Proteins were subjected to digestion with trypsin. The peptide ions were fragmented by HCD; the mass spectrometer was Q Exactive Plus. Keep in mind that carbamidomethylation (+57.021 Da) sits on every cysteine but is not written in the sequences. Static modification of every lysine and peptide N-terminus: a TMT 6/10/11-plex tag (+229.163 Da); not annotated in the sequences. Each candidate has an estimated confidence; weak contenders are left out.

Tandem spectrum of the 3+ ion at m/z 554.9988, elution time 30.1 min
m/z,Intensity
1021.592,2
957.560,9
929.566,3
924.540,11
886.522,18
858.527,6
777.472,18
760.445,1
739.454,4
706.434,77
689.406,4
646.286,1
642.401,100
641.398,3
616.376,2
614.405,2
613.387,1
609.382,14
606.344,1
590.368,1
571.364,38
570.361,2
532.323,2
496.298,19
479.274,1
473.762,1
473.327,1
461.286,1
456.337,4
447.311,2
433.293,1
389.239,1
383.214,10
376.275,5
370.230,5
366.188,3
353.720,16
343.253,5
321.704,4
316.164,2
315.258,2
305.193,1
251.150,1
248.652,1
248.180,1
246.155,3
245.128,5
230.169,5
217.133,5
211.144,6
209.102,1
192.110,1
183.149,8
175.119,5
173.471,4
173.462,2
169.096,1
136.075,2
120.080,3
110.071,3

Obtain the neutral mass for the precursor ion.
Result 1661.975 Da; calc: (m/z − 1.00728) × 3.

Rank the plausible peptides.
  IIDAPFAPLLHAR	0.99

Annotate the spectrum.
b_4 at 642.401; y_6 at 706.434; b_3 at 571.364; y_4 at 496.298; y_7 at 777.472; b_6 at 886.522; y_6++ at 353.720; y_5 at 609.382; y_8 at 924.540; y_3 at 383.214; b_7 at 957.560; int PL-CO at 183.149; int PL at 211.144; a_6 at 858.527; y_1 at 175.119; int PF-CO at 217.133; b_1 at 343.253; int PF at 245.128; whole tag at 230.169; y_6-NH3 at 689.406; b_5 at 739.454; b_2 at 456.337; y_2 at 246.155; a_7 at 929.566; y_3-NH3 at 366.188; imm F at 120.080; imm H at 110.071; a_4 at 614.405; int APF at 316.164; a_1 at 315.258; y_9 at 1021.592; int PLLHA at 532.323; int LH at 251.150; y_7++ at 389.239; y_4-NH3 at 479.274; y_5++ at 305.193; int PLLH at 461.286; y_7-NH3 at 760.445; y_3++ at 192.110; int HA at 209.102; y_4++ at 248.652; int AP at 169.096

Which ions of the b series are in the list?
b1, b2, b3, b4, b5, b6 and b7.